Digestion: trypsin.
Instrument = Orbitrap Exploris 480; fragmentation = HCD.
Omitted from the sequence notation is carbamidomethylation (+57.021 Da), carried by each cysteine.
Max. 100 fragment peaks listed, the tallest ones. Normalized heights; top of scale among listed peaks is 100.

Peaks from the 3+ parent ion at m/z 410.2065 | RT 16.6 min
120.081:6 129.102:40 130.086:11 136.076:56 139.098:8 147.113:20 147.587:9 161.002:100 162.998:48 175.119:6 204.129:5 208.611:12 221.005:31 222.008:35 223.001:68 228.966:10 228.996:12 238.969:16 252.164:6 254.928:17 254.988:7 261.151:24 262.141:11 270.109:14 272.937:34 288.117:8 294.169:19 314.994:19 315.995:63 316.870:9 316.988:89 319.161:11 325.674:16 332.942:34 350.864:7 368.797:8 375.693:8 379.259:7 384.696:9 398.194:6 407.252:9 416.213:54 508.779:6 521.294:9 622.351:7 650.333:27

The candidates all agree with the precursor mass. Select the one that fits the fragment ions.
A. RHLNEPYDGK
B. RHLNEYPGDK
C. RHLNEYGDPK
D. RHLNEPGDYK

Option B, RHLNEYPGDK. Matches (b and y ions) = 10 for A, 13 for B, 11 for C and 9 for D.

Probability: 99%
Ion assignments: 136.076 [imm Y]; 416.213 [y4]; 129.102 [y1-H2O]; 650.333 [b5]; 261.151 [b4²⁺]; 147.113 [y1]; 294.169 [b2]; 325.674 [b5²⁺]; 270.109 [PGD internal]; 208.611 [y4²⁺]; 130.086 [y1-NH3]; 319.161 [y3]; 262.141 [y2]; 407.252 [b3]; 521.294 [b4]; 147.587 [b2²⁺]; 379.259 [a3]; 398.194 [b6-H2O²⁺]; 204.129 [b3²⁺]